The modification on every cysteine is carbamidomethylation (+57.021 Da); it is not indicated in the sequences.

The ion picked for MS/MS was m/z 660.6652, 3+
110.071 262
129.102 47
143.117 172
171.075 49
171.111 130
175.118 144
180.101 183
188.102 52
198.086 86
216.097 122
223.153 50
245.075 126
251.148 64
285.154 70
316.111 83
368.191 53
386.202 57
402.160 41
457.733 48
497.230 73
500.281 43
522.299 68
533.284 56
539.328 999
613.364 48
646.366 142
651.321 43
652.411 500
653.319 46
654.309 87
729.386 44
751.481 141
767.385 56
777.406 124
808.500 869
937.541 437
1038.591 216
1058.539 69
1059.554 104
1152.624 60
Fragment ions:
- 110.071: immonium H
- 175.118: y1
- 245.075: b2
- 316.111: b3
- 457.733: y7(2+)
- 533.284: y4
- 646.366: y5
- 651.321: y11(2+)
- 767.385: y13-18(2+)
- 777.406: y6
Leading candidate: DEALHLTGTQHMLNLMR [very high, 99%]
Theoretical neutral mass: 1978.9717 Da; Precursor error: +1.0 ppm; Cleavages seen: 8 of 16; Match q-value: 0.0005

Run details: Protease used: trypsin. Tandem mass spectra were obtained on Q Exactive HF-X.